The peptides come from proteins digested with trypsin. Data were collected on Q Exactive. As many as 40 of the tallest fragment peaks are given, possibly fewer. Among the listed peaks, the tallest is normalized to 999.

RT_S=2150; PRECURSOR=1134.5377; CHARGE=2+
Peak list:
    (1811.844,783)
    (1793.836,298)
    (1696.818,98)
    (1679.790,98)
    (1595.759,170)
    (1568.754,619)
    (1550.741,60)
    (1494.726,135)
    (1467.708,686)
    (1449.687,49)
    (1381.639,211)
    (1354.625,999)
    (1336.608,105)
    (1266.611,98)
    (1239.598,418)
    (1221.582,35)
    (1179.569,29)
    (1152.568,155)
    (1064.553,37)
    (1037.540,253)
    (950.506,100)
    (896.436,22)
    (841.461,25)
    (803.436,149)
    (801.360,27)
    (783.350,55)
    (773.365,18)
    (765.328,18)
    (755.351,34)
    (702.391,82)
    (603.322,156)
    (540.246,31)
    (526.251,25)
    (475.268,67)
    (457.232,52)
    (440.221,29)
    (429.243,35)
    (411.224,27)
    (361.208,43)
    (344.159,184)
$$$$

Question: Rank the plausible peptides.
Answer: VDEIS(fo)QTIDSDSFTVQNSVR [fairly confident, 90%]

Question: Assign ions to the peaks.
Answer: [(457.232, "b4"), (475.268, "y4"), (603.322, "y5"), (702.391, "y6"), (773.365, "a7"), (783.350, "b7-H2O"), (801.360, "b7"), (803.436, "y7"), (896.436, "b8-H2O"), (950.506, "y8"), (1037.540, "y9"), (1152.568, "y10"), (1221.582, "y11-H2O"), (1239.598, "y11"), (1336.608, "y12-H2O"), (1354.625, "y12"), (1449.687, "y13-H2O"), (1467.708, "y13"), (1550.741, "y14-H2O"), (1568.754, "y14"), (1679.790, "y15-NH3"), (1696.818, "y15"), (1811.844, "y16")]